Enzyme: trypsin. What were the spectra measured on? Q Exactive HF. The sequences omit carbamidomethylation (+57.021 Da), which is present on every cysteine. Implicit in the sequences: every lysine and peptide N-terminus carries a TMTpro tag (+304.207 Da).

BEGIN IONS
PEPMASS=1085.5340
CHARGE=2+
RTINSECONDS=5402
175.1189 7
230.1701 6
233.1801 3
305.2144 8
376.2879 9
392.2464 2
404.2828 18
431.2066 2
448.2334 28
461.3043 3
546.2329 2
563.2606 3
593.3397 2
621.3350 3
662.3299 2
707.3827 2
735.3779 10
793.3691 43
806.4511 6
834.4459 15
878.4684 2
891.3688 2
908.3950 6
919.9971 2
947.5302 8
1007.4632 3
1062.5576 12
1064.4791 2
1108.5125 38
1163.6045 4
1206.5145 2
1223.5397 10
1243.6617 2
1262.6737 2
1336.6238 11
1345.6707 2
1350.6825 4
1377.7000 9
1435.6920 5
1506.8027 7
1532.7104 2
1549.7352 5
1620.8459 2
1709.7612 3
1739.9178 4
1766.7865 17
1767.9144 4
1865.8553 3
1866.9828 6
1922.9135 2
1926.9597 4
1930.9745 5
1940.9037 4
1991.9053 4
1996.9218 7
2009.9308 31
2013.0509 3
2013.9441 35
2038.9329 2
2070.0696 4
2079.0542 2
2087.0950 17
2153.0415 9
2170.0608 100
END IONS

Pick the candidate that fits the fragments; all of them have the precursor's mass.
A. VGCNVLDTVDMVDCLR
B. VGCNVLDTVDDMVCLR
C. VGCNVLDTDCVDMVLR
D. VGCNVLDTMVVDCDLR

A fits best.

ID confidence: 99%
What each peak is: 175.1189 y_1, 305.2144 intact tag, 376.2879 a_1, 404.2828 b_1, 431.2066 y_3-17, 448.2334 y_3, 461.3043 b_2, 546.2329 y_4-17, 563.2606 y_4, 593.3397 a_3, 621.3350 b_3, 662.3299 y_5, 707.3827 a_4, 735.3779 b_4, 793.3691 y_6, 806.4511 a_5, 834.4459 b_5, 891.3688 y_7-17, 908.3950 y_7, 947.5302 b_6, 1007.4632 y_8, 1062.5576 b_7, 1108.5125 y_9, 1163.6045 b_8, 1206.5145 y_10-17, 1223.5397 y_10, 1262.6737 b_9, 1336.6238 y_11, 1377.7000 b_10, 1435.6920 y_12, 1532.7104 y_13-17, 1549.7352 y_13, 1709.7612 y_14, 1766.7865 y_15, 1865.8553 b_14-17, 2170.0608 p